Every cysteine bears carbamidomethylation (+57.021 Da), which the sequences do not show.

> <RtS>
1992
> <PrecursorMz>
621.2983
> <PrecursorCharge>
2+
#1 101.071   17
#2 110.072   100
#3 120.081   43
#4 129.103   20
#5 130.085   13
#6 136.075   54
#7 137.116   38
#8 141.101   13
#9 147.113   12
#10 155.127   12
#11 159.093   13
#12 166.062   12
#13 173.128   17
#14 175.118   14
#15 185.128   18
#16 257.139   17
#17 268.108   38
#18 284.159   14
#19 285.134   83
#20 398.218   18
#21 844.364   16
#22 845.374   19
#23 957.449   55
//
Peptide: FHLGQCQWR[Label:13C(6)15N(4)]
Match confidence: toss-up, 55%
Measured neutral mass: 1240.582 Da
Fragment annotation: 101.07 [imm(Q)]; 110.07 [imm(H)]; 120.08 [imm(F)]; 159.09 [imm(W)]; 185.13 [y1]; 257.14 [a2]; 285.13 [b2]; 398.22 [b3]; 844.36 [y6]; 957.45 [y7]

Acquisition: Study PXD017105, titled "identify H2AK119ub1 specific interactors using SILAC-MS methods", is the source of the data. Sample: Homo sapiens. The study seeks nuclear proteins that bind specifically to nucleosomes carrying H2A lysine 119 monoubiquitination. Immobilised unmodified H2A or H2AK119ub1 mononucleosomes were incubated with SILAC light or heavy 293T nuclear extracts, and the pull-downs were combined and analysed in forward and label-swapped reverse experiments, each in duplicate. Sample details: strain: HEK293T; material: nuclear extract pull-down; extract: mononucleosome pull-down, in-gel digest; bait: H2AK119ub1 mononucleosome and unmodified H2A mononucleosome mixed. enzyme=trypsin. The fragmentation method was HCD, and the measurements were made on Q Exactive.